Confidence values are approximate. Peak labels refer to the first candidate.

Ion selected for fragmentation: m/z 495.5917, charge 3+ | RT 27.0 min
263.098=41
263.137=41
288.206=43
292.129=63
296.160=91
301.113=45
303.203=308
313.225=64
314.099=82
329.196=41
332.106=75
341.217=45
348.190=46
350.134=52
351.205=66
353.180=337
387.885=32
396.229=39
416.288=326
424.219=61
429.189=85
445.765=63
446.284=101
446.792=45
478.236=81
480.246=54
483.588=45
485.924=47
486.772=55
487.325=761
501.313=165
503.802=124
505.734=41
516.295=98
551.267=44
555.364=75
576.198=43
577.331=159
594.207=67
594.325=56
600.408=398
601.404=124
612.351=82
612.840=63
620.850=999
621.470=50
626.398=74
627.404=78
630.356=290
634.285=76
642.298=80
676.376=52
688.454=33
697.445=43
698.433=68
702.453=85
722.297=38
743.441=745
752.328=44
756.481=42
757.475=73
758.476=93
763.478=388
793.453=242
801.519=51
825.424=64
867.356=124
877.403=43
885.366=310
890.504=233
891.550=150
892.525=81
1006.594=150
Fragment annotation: y11^2+ = 620.850 | y5 = 487.325 | y6 = 600.408 | y7 = 763.478 | y4 = 416.288 | b7 = 885.366 | y3 = 303.203 | y10^2+ = 577.331 | y9 = 1006.594 | y8 = 891.550 | b7-18 = 867.356 | y9^2+ = 503.802 | y8^2+ = 446.284 | b3-18 = 314.099 | b3 = 332.106 | b5 = 594.207 | int SFD = 350.134 | y12-18^2+ = 676.376 | int YIA = 348.190 | int ALGV = 341.217 | b5-18 = 576.198 | b6 = 722.297
Interpretation: DESFDKYIALGVK
Confidence: firm
Molecular formula: C68H105N15O22
Matched intensity: 50%
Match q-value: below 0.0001
Protein's organism: Myxococcus xanthus
Residues whose order the peaks leave open: D1-E2, G11-K13

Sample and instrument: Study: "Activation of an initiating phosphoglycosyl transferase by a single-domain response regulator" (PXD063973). Derived from Myxococcus xanthus DK 1622. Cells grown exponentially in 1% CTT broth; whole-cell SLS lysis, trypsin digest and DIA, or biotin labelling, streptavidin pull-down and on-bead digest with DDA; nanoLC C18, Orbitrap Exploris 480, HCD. Sample conditions: strain: DK1622 background; material: cells. Proteins were cut into peptides with trypsin. The spectra come from Orbitrap Exploris 480, and fragmentation was by HCD.